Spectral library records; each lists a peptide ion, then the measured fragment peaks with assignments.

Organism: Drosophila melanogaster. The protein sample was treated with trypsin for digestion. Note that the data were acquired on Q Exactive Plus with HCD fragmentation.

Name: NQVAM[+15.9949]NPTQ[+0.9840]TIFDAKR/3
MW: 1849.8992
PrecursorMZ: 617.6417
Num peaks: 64
129.102 16
132.077 52
137.117 12
171.113 13 internal VA
175.119 38 y1
185.128 11
185.165 22
187.144 16 internal TI-28
200.140 17 internal AK
209.056 17
213.160 13
215.139 15 internal TI
216.098 35
219.080 17 internal AM[+15.9949]
225.123 13
226.082 66 b2-17
243.109 100 b2
244.093 47
262.086 13 internal M[+15.9949]N
273.121 12
287.142 12
333.123 13 internal AM[+15.9949]N
342.177 31 b3
358.180 13
374.252 27 y3
489.280 21 y4
563.295 15
588.803 40
589.312 52 y10^2
606.295 12
636.347 74 y5
645.835 14
646.336 37 y11^2
698.309 24
699.313 28
710.371 16
710.874 18
719.365 11
719.855 28 y12^2
723.376 19 y13-64^2
746.374 14 y13-18^2
746.873 19 y13-18^2 iso1
747.369 21 y13-18^2 iso2
749.431 19 y6
754.881 25
755.374 73 y13^2
760.359 14
772.909 11 y14-64^2
773.410 14 y14-64^2 iso1
791.403 16
803.418 14
803.914 16
804.415 31
804.909 69 y14^2
812.397 15
813.405 22
850.479 43 y7
875.419 11
946.461 15
979.524 23 y8
1021.495 33
1176.614 24
1177.620 58 y10
1291.667 19 y11
Probability: 99%

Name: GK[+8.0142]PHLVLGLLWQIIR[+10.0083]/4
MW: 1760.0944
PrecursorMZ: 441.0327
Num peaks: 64
130.065 18
132.081 13
137.116 11
143.118 3 internal LG-28
159.092 100 W immonium
167.104 2
169.076 3
170.060 14
171.113 3 internal LG
185.127 24 y1
185.165 3 internal LV-28
187.086 18
194.138 5 b2
199.180 4 internal LL-28
204.113 3
213.160 2 internal LV
227.175 2 internal LL
235.119 6 internal PH
261.175 8
270.181 2 y4^2
280.187 6
284.197 3 internal LGL
298.118 5
298.211 22 y2
300.170 3 internal LW
315.145 4 internal WQ
346.193 7
348.203 2 internal PHL
354.707 3 y5-17^2
354.736 3
356.223 2
363.220 3 y5^2
377.246 2 b7^2
405.757 9 b8^2
410.294 3
411.296 57 y3
412.765 4
428.251 3 b4
447.271 5 internal PHLV
448.302 12
462.299 33 b9^2
504.844 5
518.841 16 b10^2
521.345 5 y4-18
522.327 24 y4-17
538.353 3
539.354 62 y4
541.328 3 b5
560.355 4 internal PHLVL
579.348 2
611.881 2 b11^2
617.376 5 internal PHLVLG
640.401 4 b6
690.395 3
708.406 3 y5-17
711.439 3
725.433 19 y5
730.460 11
753.485 4 b7
810.507 15 b8
843.545 5
895.596 2 a9
923.591 34 b9
1036.674 8 b10
Probability: 99%